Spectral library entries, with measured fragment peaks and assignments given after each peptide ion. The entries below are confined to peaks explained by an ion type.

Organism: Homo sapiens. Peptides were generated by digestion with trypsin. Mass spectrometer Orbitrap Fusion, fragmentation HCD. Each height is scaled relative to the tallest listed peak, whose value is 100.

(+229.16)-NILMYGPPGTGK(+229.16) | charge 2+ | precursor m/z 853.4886
<peaks>
136.075 32 "imm. Y"
155.081 7 "int GP"
230.169 91 "intact tag"
316.217 12 "a1"
344.212 84 "b1"
376.274 21 "y1"
393.239 7 "y6 2+"
429.301 41 "a2"
433.296 24 "y2"
457.296 80 "b2"
534.348 9 "y3"
542.387 9 "a3"
570.379 100 "b3"
591.365 11 "y4"
673.424 10 "a4"
688.418 46 "y5"
701.420 73 "b4"
767.465 5 "y6-H2O"
785.469 74 "y6"
824.481 6 "y7-H2O"
836.490 13 "a5"
842.491 69 "y7"
844.970 4 "prec-NH3 2+"
864.482 26 "b5"
921.504 34 "b6"
1005.554 35 "y8"
1136.594 22 "y9"
1249.674 13 "y10"
</peaks>
Posterior probability: 0.99

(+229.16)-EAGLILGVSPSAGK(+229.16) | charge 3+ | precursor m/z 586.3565
<peaks>
157.096 27 "int GV"
167.081 10 "int SP-H2O"
185.091 19 "int SP"
230.169 68 "intact tag"
244.129 8 "int GVS"
344.712 18 "y5 2+"
359.211 11 "b1"
376.274 38 "y1"
433.296 54 "y2"
487.264 29 "b3"
504.337 35 "y3"
572.359 18 "a4"
591.362 63 "y4"
600.354 100 "b4"
670.402 6 "y5-H2O"
685.439 9 "a5"
688.416 67 "y5"
713.438 93 "b5"
775.444 20 "y6"
826.524 23 "b6"
883.542 53 "b7"
982.605 6 "b8"
</peaks>
Posterior probability: 0.99

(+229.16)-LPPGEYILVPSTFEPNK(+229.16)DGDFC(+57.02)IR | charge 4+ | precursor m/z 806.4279
<peaks>
120.080 6 "imm. F"
136.075 99 "imm. Y"
157.096 5 "int PS-CO"
167.081 6 "int PS-H2O"
175.119 12 "y1"
185.090 6 "int PS"
221.128 4 "int TF-CO"
230.170 11 "intact tag"
249.123 4 "int TF"
268.128 13 "int PST-H2O"
286.138 6 "int PST"
315.258 3 "a1"
343.252 19 "b1"
381.175 9 "int PPGE"
440.303 4 "b2"
544.238 14 "int PPGEY"
562.248 4 "int PSTFE"
594.381 6 "b4"
595.298 34 "y4"
657.322 9 "int PPGEYI"
684.384 4 "int PNK(+229.16)D"
723.422 86 "b5"
725.867 39 "y10 2+"
767.350 27 "y6"
781.382 4 "y11-H2O 2+"
790.381 8 "y11 2+"
856.435 6 "int PNK(+229.16)DGD"
863.919 9 "y12 2+"
882.378 4 "y7"
886.484 100 "b6"
914.451 9 "y13 2+"
957.960 13 "y14 2+"
971.572 4 "a7"
997.482 6 "y15-H2O 2+"
997.984 8 "y15-NH3 2+"
999.569 33 "b7"
1006.489 69 "y15 2+"
1056.022 4 "y16 2+"
1056.527 7 "y16 2+ 13C"
1112.658 12 "b8"
1211.712 4 "b9"
1433.684 4 "y10-NH3"
1450.734 15 "y10"
</peaks>
Posterior probability: 0.99